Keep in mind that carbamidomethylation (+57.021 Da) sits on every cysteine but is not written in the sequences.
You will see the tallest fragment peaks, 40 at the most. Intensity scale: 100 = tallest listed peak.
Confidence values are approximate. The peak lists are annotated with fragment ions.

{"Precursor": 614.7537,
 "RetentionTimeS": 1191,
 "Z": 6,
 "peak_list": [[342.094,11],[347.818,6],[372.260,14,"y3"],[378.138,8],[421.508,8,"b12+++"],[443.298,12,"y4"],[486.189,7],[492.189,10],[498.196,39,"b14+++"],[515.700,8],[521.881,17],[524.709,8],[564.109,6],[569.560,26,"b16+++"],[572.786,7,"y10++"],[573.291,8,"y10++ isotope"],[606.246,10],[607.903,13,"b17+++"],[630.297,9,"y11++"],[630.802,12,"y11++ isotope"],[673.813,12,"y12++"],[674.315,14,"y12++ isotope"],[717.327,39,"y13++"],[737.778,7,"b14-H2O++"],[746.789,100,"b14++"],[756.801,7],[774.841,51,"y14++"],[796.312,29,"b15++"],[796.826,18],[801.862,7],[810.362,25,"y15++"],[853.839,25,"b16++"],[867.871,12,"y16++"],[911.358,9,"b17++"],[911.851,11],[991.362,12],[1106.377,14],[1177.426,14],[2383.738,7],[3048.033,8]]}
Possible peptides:
#1 AHDHSSSSTSHQDDVDDQDADSSDADREDDAPKK (prob. 90%)
Modified residues: none; Elemental formula: C142H215N47O69; Theoretical neutral mass: 3682.4760 Da; Precursor mass error: +0.7 ppm; Backbone bonds with an ion: 14 of 33; Protein: Uncharacterized protein (RvY_13511-1, A0A1D1VN33); Protein positions: 277-310; Organism: Ramazzottius varieornatus; Observed mass: 3682.479 Da; Order not fixed by the main ion series: A1-Q12, A25-D30, P32-K34

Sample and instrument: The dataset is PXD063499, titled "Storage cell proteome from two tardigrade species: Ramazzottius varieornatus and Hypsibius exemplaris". The study covers Ramazzottius varieornatus and Hypsibius exemplaris. Experimental condition: material: storage cells; treatment: starved 48 h. The protease here was trypsin. The instrument was Orbitrap Exploris 480, and the fragmentation method was HCD.